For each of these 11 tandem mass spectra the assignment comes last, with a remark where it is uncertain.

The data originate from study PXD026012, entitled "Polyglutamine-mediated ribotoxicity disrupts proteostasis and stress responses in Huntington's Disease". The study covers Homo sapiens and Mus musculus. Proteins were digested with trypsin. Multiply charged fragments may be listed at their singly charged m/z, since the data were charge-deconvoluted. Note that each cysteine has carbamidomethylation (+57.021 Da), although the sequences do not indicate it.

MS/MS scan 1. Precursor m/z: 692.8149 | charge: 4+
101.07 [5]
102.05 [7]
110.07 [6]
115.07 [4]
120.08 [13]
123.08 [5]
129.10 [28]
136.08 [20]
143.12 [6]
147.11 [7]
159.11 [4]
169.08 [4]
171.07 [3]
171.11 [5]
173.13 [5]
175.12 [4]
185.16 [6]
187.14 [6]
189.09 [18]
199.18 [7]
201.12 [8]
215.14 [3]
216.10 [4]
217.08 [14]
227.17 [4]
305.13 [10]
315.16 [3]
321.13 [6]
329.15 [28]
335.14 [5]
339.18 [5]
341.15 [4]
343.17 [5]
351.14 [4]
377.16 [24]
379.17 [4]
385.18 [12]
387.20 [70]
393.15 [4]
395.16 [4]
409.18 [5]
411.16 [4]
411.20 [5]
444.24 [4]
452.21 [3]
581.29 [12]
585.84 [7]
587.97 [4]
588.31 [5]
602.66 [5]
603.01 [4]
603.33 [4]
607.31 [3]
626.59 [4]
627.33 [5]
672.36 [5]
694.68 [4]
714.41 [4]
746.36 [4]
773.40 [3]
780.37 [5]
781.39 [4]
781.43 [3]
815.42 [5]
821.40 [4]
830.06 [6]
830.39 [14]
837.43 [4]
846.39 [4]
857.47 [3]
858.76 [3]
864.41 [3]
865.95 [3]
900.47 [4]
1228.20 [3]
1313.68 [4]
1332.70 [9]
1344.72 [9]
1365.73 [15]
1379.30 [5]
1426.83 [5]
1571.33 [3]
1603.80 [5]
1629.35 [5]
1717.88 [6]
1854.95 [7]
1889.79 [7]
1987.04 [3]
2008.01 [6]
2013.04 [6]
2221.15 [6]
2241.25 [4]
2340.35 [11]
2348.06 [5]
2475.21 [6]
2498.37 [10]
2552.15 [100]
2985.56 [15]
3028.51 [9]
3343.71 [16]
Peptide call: SEGFDTYRCDRNLAM[Oxidation]GVNLTSMSK (confidence 0.55) / SEGFDTYRCDRNLAMGVNLTSM[Oxidation]SK (confidence 0.05)
Fragment ions for the first candidate:
y22	2552.15
y1-18	129.10
imm. Y	136.08
a2	189.09
b2	217.08
imm. F	120.08
b16	1889.79
y1	147.11
imm. E	102.05
y20	2348.06
y4	452.21

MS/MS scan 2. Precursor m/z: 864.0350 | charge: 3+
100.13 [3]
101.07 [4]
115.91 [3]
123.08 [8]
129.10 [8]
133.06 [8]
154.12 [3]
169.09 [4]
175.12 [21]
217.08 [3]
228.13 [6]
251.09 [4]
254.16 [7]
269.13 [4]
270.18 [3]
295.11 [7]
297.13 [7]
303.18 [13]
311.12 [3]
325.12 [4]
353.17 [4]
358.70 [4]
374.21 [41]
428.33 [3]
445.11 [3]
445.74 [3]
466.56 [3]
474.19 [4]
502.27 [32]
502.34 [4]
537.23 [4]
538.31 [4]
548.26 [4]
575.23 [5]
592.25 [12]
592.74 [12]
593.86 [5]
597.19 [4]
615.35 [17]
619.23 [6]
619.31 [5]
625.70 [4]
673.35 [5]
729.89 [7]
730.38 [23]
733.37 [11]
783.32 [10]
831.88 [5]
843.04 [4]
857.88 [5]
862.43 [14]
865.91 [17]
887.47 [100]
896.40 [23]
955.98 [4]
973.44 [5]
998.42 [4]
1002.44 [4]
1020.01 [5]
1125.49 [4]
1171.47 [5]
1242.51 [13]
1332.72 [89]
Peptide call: RPSPDDDLTDEDNDDM[Oxidation]QLQAQR (confidence 0.90)
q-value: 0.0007
Fragment ions:
y3	374.21
y4	502.27
b8	896.40
y1	175.12
y5	615.35
y2	303.18
b7	783.32
b2	254.16
imm. Q	101.07

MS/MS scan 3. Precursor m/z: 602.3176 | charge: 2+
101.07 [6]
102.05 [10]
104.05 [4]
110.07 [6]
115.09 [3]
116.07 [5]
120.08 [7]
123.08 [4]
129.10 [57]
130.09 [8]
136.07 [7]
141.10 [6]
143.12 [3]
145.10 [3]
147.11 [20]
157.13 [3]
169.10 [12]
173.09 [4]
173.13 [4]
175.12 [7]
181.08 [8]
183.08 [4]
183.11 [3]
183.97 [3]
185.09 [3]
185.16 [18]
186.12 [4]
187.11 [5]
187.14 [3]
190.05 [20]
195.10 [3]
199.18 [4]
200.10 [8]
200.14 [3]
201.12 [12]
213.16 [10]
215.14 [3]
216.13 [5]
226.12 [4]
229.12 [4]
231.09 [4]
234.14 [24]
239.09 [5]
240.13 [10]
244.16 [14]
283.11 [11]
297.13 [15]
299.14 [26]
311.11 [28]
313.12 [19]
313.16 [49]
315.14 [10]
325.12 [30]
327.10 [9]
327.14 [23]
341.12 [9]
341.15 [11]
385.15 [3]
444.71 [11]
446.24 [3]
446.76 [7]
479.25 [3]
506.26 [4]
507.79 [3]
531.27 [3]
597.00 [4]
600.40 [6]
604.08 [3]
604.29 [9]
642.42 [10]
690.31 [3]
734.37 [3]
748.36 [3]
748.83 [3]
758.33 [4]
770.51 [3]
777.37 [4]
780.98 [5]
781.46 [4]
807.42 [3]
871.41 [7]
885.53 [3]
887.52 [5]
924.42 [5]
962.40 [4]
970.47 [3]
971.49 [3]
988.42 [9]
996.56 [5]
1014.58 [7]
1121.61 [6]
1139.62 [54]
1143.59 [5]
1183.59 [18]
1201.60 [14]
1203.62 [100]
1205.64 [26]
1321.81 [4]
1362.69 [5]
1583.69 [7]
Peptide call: [Acetyl]-M[Oxidation]EDKPLVVSK (confidence 0.90)
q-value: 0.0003
Fragment ions:
parent	1203.62
y1-18	129.10
y2	234.14
b1	190.05
y1	147.11
imm. E	102.05
y6	642.42
y1-17	130.09
y9	1014.58
b7	871.41
y2-18	216.13
y9-18	996.56
imm. M	104.05
b8	970.47
b7-64	807.42
y7	770.51
y8	885.53
y9(2+)	507.79

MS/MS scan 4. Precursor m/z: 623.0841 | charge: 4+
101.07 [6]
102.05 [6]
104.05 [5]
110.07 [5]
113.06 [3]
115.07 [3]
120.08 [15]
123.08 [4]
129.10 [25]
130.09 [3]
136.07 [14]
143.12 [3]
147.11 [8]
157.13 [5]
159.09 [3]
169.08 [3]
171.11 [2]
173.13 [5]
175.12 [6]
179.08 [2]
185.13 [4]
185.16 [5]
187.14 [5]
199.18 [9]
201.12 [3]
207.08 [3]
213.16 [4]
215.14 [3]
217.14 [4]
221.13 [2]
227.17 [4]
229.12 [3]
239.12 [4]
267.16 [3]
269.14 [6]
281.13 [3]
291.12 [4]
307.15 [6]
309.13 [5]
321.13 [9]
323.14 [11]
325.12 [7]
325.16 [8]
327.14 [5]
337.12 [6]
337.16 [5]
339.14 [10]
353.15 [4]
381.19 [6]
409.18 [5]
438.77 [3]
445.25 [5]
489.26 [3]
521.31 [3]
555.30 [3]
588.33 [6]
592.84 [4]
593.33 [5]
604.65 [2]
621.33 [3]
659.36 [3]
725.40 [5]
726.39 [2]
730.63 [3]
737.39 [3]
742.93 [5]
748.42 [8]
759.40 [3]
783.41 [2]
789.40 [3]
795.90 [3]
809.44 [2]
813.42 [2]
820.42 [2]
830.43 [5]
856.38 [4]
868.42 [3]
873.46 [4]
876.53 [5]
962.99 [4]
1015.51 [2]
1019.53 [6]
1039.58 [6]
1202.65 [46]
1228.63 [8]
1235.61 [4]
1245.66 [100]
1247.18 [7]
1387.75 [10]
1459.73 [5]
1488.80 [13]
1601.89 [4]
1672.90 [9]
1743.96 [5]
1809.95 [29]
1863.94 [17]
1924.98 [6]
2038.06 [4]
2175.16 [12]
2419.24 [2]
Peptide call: QM[Oxidation]KNEVAALTAAGKEVMIVGVGEK (confidence 0.45) / QMKNEVAALTAAGKEVM[Oxidation]IVGVGEK (confidence 0.45)
Fragment ions for the first candidate:
y1-18	129.10
y15	1488.80
y14	1387.75
y1	147.11
imm. E	102.05
y6	588.33
a1	101.07
y18	1743.96
imm. M	104.05
y16	1601.89
y5	489.26
y1-17	130.09
b16-18(2+)	820.42

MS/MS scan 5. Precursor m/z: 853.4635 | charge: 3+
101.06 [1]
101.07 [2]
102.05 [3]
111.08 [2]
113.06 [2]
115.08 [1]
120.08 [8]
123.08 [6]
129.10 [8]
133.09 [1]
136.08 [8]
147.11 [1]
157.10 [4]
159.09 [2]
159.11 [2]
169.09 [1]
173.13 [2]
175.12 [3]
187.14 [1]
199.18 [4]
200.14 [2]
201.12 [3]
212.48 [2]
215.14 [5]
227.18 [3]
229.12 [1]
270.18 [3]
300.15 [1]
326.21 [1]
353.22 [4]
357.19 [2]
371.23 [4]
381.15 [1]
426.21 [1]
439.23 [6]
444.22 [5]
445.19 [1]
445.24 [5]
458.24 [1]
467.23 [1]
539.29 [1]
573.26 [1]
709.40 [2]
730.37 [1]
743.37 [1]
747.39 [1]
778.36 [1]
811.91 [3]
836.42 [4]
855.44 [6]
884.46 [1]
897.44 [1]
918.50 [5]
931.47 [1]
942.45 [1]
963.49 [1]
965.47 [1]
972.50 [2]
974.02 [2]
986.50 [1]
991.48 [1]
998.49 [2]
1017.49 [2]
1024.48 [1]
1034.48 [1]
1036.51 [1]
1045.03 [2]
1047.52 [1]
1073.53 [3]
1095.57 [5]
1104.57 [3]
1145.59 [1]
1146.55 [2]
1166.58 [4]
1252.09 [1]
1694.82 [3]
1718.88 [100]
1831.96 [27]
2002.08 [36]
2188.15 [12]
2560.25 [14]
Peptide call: GVLTWGLLPGPYSLGEPQKNIYR (confidence 0.90)
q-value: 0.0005
Fragment ions:
y15	1718.88
y18	2002.08
y16	1831.96
y19	2188.15
imm. Y	136.08
a2	129.10
y7	918.50
int. LT	215.14
b4	371.23
b4-18	353.22
b2	157.10
int. LL-28	199.18
int. SL	201.12
y1	175.12
b3	270.18
y9	1104.57
imm. E	102.05
int. LL	227.18
int. SL-28	173.13
imm. W	159.09
b7-18	709.40
int. WGL	357.19
imm. Q	101.07
int. LT-28	187.14
int. LTWG	458.24
int. LGE	300.15
b5-18	539.29

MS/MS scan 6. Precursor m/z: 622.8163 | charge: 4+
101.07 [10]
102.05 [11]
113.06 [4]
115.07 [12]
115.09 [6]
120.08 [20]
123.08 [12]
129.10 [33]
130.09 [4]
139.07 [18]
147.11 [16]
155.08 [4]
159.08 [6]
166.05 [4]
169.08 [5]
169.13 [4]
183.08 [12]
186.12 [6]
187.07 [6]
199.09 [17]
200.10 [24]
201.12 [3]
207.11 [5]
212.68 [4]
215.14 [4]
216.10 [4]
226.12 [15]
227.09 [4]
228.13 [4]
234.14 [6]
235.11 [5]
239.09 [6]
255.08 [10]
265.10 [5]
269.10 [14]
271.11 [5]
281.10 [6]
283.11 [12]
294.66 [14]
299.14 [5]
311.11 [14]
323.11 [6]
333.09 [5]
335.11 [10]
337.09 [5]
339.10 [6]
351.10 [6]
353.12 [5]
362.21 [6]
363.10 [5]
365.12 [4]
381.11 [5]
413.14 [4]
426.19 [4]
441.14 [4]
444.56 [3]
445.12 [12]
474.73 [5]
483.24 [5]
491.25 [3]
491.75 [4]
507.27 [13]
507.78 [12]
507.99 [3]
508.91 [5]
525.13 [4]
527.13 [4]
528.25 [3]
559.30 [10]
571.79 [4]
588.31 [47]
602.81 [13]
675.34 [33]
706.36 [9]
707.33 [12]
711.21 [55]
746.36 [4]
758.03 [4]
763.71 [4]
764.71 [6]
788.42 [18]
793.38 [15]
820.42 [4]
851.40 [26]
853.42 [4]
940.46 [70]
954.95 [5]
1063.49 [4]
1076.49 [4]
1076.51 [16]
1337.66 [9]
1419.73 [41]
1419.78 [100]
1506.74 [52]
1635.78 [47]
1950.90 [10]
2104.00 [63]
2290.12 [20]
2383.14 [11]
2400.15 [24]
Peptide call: AQGKPVSGQESSQSPYERQPLSK (confidence 0.90)
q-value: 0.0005
Fragment ions:
y19	2104.00
y13	1506.74
y14	1635.78
y1-18	129.10
y22-17	2400.15
b2	200.10
y1	147.11
y10(2+)	602.81
b2-17	183.08
imm. E	102.05
y9(2+)	559.30
imm. Q	101.07
y2	234.14
y21(3+)	763.71
b10(2+)	491.75
y1-17	130.09

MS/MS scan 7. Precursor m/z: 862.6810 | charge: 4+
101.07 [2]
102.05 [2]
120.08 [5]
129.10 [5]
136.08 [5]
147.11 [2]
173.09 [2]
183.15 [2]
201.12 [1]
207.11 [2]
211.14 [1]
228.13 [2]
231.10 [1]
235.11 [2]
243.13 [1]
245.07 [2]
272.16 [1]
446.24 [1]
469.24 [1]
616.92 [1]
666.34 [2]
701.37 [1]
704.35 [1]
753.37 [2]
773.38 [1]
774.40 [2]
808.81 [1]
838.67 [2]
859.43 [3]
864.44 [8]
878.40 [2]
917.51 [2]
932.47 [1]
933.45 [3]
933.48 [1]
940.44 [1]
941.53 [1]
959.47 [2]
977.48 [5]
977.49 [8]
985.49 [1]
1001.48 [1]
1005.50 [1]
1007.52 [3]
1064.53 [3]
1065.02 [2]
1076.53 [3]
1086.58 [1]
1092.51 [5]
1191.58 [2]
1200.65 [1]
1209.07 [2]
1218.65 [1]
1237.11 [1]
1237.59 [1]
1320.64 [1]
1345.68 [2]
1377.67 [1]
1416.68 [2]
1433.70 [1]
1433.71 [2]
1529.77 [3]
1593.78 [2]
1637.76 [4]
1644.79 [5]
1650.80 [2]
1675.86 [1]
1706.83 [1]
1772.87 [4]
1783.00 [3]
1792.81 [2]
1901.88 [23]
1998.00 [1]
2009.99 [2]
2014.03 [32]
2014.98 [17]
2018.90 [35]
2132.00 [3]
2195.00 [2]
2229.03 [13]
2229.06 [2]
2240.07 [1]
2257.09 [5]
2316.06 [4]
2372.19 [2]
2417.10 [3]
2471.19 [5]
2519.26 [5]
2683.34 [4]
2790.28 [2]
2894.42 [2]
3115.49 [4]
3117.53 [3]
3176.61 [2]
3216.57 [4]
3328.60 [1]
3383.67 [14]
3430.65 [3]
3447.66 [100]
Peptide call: ALKVLDNYLTSPLPEEVDETSAEDEGISQRK via the M+1 peak (confidence 0.85)
Fragment ions:
y18	2018.90
y1-18	129.10
imm. Y	136.08
y21	2316.06
y19	2132.00
y22	2417.10
imm. E	102.05
b8	917.51
y20	2229.06
b30(2+)	1650.80
y16	1792.81
y22(2+)	1209.07
y1	147.11
y25-17	2790.28
imm. Q	101.07
y12	1320.64
b18	1998.00
b17-17(2+)	933.48
b11	1218.65
b11-18	1200.65
y8	932.47

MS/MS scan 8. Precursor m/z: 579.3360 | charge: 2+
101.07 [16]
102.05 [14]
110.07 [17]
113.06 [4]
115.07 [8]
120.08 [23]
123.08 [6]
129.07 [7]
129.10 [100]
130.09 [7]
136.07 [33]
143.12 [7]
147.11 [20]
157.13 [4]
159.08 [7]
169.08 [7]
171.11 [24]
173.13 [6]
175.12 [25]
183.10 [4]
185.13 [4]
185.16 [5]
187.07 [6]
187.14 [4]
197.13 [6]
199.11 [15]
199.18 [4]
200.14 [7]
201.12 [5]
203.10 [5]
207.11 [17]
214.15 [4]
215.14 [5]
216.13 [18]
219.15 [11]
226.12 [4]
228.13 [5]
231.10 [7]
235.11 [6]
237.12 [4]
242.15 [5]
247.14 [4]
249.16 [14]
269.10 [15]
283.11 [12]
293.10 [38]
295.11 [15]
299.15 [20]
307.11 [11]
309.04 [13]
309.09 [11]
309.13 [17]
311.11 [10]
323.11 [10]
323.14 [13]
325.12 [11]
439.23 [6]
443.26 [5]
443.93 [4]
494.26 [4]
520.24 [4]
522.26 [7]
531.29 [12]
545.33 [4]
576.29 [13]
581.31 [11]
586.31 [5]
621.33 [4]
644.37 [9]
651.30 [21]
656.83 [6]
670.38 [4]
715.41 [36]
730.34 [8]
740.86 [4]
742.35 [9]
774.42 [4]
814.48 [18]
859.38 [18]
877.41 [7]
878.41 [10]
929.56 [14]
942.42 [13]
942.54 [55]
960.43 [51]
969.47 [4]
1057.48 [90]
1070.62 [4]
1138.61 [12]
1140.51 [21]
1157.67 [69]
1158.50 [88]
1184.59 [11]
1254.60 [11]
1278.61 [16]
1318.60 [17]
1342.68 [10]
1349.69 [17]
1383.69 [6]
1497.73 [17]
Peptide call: SKGAVAIADAVR (confidence 0.90)
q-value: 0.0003
Fragment ions:
parent	1157.67
y10	942.54
y7	715.41
y1	175.12
y8	814.48
b2	216.13
b2-17	199.11
y5	531.29
y6	644.37
b5	443.26
y11	1070.62

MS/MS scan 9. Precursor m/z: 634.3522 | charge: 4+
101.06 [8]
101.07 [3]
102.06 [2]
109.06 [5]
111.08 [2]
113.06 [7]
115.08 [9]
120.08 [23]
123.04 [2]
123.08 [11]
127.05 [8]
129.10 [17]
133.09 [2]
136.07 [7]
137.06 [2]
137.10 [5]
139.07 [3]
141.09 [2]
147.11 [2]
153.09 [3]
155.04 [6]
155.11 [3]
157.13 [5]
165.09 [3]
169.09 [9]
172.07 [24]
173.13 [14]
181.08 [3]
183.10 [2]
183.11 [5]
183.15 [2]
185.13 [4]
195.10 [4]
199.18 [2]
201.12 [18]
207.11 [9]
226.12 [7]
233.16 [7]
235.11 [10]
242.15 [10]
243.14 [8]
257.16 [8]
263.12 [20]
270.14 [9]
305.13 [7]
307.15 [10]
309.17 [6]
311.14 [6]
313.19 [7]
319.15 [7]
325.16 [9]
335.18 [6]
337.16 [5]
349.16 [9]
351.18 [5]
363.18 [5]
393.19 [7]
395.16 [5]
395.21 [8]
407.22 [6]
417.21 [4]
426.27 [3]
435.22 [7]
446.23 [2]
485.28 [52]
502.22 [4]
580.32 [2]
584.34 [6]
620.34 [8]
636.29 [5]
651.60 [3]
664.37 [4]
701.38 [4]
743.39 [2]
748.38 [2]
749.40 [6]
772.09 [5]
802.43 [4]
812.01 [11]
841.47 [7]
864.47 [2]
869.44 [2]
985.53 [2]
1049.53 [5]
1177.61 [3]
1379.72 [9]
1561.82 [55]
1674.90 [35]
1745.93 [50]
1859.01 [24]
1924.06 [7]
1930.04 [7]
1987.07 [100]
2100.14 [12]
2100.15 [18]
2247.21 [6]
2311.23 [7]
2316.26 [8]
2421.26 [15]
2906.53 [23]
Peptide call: LSSFIGAIAIGDLVKSTLGPKGM[Oxidation]DK (confidence 0.99)
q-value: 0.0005
Fragment ions:
y20	1987.07
y15	1561.82
y17	1745.93
y16	1674.90
y18	1859.01
imm. F	120.08
b2	201.12
y21	2100.15
y1-18	129.10
y24	2421.26
a2	173.13
int. IGA	242.15
int. SF	235.11
b3-18	270.14
int. SF-28	207.11
y23-18	2316.26
y18(3+)	620.34
b20-17	1924.06
b4	435.22
y19	1930.04
int. GAIA	313.19
a4	407.22
y22	2247.21
int. AI-28	157.13
b2-18	183.11
y10	1049.53
int. AI	185.13
b4-18	417.21
y11	1177.61
y11-18(2+)	580.32
y17-18(2+)	864.47
y20-17(2+)	985.53
y1	147.11

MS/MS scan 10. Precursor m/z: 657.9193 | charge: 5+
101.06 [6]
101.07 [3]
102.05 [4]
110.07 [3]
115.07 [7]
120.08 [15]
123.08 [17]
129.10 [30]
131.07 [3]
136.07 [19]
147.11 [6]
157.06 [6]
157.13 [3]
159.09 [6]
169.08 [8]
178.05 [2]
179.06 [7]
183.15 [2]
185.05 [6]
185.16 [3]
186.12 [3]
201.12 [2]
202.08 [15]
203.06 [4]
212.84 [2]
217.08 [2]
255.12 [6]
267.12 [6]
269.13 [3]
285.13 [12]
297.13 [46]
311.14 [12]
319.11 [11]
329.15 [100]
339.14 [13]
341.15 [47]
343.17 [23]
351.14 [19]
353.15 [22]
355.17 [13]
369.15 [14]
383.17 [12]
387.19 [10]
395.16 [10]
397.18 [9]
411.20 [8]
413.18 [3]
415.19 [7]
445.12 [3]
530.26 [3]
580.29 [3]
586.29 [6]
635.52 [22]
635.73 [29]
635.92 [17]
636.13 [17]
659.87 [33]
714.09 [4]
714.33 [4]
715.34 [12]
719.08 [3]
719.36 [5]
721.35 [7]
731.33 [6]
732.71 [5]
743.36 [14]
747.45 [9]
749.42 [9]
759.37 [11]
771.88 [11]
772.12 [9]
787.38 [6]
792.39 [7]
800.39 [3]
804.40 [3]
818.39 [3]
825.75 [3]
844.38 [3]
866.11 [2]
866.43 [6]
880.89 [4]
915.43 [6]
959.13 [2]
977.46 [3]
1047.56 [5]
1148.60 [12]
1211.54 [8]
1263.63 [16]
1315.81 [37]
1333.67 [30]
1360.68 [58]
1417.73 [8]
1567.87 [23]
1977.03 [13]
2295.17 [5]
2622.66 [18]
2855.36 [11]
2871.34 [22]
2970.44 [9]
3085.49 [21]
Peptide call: SNNVEM[Oxidation]DWVLKHTGPNSPDTANDGFVRLR (confidence 0.90)
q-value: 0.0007
Fragment ions:
y12	1360.68
y25	2871.34
y11	1263.63
imm. F	120.08
b2	202.08
y10	1148.60
a4	387.19
y6	747.45
y26	2970.44
b4-18	397.18
b4	415.19
b2-17	185.05
imm. W	159.09
y9	1047.56
imm. E	102.05
imm. H	110.07
y18(2+)	977.46

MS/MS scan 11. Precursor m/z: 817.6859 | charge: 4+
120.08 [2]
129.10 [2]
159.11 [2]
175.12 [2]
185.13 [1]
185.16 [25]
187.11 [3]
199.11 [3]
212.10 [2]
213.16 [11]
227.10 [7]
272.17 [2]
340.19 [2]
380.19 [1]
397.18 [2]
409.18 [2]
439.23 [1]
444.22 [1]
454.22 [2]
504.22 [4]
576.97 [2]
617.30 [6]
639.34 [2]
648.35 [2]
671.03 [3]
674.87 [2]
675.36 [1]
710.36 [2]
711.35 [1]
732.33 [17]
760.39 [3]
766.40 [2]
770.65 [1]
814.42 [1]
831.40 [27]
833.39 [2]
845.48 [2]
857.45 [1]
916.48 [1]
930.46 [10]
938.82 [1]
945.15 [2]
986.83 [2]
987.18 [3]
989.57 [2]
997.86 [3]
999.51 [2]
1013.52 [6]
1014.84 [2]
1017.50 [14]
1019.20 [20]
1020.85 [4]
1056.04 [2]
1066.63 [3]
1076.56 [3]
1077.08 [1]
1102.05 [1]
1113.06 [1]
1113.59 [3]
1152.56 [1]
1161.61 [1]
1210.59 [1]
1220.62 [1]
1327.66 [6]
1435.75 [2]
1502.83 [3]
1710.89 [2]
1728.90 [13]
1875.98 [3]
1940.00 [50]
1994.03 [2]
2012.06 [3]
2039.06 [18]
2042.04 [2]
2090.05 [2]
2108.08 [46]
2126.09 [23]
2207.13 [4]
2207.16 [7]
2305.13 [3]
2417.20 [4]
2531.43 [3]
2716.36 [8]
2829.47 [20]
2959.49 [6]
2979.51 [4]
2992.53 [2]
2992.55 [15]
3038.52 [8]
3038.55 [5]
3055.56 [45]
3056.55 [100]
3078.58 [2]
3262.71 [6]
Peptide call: FPISKNPEEPLVADHHSVINQAVMKPELK (confidence 0.60)
Fragment ions:
b24(2+)	1327.66
b18(2+)	999.51
b19(2+)	1056.04
y1-18	129.10
imm. F	120.08
b20(2+)	1113.06
y15-17(2+)	857.45